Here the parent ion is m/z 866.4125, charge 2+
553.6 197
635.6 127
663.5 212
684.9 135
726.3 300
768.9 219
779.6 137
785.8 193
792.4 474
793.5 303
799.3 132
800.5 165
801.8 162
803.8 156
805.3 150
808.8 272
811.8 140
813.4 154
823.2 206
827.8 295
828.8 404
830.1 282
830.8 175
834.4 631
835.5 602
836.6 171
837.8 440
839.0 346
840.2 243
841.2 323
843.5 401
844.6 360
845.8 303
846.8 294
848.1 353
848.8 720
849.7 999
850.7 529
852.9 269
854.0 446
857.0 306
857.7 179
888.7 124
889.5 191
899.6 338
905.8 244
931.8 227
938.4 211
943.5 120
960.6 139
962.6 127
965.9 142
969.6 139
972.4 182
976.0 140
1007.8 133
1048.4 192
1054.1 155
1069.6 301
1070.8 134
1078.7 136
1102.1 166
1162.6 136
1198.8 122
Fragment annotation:
- y6+, 663.5
- y7+, 792.4
- y7+ isotope, 793.5
- prec-H2O++, 857.7
- b9+, 1069.6
- b9+ isotope, 1070.8
Best candidate: ALEEQQQLEQSGESR
Est. probability: 0.90
Modifications: none; Share of listed intensity explained: 10%; Bond coverage: 2 of 14; Source protein: Uncharacterized protein SmTPK4_2 (SmTPK4_2, D8SYG5); Residues the ladder does not order: A1-L8, Q10-R15

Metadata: The sample was sourced from Selaginella moellendorffii. Sample conditions: run type: fraction series; material: green tissue; extract: native protein extract, size exclusion chromatography; fraction: SEC fraction 04. Digest: trypsin. The instrument was Orbitrap Fusion Lumos. Fragment m/z values are accurate only to about 0.5.